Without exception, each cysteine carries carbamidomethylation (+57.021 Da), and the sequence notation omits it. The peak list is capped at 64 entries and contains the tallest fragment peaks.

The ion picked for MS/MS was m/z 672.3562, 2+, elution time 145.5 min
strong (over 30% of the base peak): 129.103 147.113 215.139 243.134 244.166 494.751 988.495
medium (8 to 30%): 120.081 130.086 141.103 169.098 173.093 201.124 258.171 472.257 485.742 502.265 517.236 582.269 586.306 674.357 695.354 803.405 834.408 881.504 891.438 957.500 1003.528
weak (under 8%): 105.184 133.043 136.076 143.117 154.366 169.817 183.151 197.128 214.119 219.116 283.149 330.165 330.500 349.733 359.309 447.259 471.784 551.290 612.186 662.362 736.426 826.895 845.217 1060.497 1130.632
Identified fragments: y1 147.113, y2 244.166, y4 472.257, y5 586.306, y7 834.408, y8 891.438, y9 988.495, y9^2 494.751, y10^2 551.290, b2 243.134, y1-18 129.103, y1-17 130.086, y9-18^2 485.742, a2 215.139, PGTFN internal 517.236, imm F 120.081
Ranked matches:
#1 EILPGTFNPMPK, 99%
Modified residues: none
Theoretical neutral mass: 1342.6955 Da
Matched intensity: 62%
Protein's organism: Homo sapiens
Observed mass: 1342.698 Da

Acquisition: Sample species: Homo sapiens. Recorded for this sample: material: colorectal tissue, microdissected cells (FFPE); clinical group: adenoma. Enzymatic digestion was performed using trypsin. Fragmentation by HCD.